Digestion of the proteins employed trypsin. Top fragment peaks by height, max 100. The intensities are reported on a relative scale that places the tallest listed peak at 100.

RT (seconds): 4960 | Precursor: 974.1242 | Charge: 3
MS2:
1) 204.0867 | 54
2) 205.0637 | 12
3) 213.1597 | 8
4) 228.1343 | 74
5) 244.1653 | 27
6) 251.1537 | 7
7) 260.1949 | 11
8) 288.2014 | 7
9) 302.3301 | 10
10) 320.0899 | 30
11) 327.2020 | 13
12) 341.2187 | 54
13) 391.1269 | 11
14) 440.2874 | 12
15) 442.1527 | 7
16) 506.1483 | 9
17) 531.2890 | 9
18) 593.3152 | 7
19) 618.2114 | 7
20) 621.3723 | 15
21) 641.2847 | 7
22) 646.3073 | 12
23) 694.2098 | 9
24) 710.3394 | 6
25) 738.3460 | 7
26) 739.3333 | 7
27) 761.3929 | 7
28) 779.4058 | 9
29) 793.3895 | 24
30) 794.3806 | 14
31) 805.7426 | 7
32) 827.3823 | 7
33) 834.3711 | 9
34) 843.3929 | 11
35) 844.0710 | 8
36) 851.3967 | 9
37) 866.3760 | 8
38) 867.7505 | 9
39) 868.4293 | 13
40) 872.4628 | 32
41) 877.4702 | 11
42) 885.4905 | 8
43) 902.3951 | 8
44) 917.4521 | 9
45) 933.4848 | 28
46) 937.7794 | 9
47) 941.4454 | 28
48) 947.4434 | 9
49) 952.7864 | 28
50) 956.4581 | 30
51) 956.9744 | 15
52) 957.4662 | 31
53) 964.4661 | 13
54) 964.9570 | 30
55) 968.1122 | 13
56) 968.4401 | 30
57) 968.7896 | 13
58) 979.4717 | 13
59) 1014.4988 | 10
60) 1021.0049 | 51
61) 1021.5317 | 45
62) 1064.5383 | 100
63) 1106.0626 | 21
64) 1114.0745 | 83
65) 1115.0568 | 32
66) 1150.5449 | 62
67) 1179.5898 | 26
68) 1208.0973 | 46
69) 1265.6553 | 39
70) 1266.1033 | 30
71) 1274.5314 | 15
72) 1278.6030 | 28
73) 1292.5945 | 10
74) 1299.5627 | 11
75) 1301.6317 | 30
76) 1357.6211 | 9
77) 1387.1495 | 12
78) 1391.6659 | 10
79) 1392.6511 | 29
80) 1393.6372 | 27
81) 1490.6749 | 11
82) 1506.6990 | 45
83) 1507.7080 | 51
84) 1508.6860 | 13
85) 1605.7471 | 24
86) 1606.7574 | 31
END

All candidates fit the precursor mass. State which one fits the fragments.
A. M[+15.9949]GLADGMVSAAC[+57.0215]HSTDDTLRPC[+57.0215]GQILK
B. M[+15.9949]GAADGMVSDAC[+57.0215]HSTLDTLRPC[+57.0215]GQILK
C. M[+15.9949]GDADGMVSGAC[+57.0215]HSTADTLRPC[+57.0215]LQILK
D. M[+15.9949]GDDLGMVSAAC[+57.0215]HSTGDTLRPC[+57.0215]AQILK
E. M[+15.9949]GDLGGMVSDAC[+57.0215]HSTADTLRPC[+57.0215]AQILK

(C)

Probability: 0.90
Explained peaks:
ion	m/z
b2	205.0637
y2	260.1949
b3	320.0899
b4	391.1269
b5-CH4SO	442.1527
b5	506.1483
y10(2+)	621.3723
b7	694.2098
y24(3+)	867.7505
parent-CH4SO(3+)	952.7864
y16(2+)	956.9744
parent-H2O(3+)	968.1122
parent-NH3(3+)	968.4401
y18(2+)	1021.0049
y19(2+)	1064.5383
y20(2+)	1114.0745
y21(2+)	1179.5898
y22(2+)	1208.0973
b24(2+)	1274.5314
y24-NH3(2+)	1292.5945
y26(2+)	1387.1495